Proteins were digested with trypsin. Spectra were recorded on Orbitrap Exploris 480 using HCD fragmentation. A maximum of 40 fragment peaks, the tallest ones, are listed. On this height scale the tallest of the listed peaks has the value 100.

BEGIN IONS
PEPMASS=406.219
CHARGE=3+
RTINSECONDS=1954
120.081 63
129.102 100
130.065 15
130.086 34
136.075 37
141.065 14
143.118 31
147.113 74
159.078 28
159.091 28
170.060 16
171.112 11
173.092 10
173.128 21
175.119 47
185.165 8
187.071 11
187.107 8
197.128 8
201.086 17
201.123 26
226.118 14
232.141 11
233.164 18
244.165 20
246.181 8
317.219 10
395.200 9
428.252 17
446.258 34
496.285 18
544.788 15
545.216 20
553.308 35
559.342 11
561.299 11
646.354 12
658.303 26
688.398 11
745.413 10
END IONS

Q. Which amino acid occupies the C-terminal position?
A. K, that is, lysine.

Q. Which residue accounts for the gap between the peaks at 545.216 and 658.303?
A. The observed gap, 113.087, agrees with the residue mass of leucine or isoleucine (L/I), 113.084.

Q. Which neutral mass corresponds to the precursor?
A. 1215.635 Da, which is the difference m/z − 1.00728 multiplied by 3.

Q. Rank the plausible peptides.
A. DADKDIIEAVK
ID confidence: 99%
Also possible: n/a

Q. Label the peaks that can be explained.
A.
- 129.102: y1-H2O
- 130.086: y1-NH3
- 147.113: y1
- 159.078: a2
- 187.071: b2
- 246.181: y2
- 317.219: y3
- 428.252: y4-H2O
- 446.258: y4
- 545.216: b5
- 559.342: y5
- 658.303: b6

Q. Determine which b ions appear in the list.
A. b2, b5 and b6.

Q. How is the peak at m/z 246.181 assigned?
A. m/z 246.181 = y2; the last 2 residues (VK), charge 1+.

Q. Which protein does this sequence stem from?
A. Isoleucine--tRNA ligase, cytoplasmic (At4g10320, F4JLM5), residues 402 to 412; number of other genes with the same peptide: 4.